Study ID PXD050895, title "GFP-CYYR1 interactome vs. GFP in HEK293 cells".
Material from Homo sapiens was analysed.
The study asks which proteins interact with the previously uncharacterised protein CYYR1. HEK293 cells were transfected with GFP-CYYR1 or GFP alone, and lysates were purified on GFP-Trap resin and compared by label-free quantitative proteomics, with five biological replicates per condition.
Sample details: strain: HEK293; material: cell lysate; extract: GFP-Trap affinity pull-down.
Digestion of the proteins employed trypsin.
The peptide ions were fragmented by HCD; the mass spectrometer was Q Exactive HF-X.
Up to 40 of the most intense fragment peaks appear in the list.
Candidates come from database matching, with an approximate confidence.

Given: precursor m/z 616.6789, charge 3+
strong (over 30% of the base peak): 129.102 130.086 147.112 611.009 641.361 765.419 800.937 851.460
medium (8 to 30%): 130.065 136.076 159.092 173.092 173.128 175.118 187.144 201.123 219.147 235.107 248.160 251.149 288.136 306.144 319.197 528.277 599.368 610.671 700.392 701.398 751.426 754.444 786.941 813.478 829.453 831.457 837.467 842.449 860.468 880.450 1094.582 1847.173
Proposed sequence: RLEELITIFREEATK (prob. 0.99)
Precursor mass error: -0.2 ppm
Intensity explained: 61%
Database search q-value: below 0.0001
Protein match: Mitochondrial tRNA methylthiotransferase CDK5RAP1 (CDK5RAP1, Q96SZ6)
Residues: 498-512
Neutral mass: 1847.015 Da
Order not shown by the fragments: R1-E4, T7-I8, F9-E12
Peak identities: 129.102 (y1-H2O), 130.086 (y1-NH3), 147.112 (y1), 173.092 (int. AT), 248.160 (y2), 319.197 (y3), 528.277 (b4), 610.671 (precursor-H2O+++), 611.009 (precursor-H2O+++ M+1), 641.361 (b5), 754.444 (b6), 765.419 (b12++), 800.937 (b13++), 842.449 (b14-H2O++), 851.460 (b14++), 880.450 (y7), 1094.582 (y9)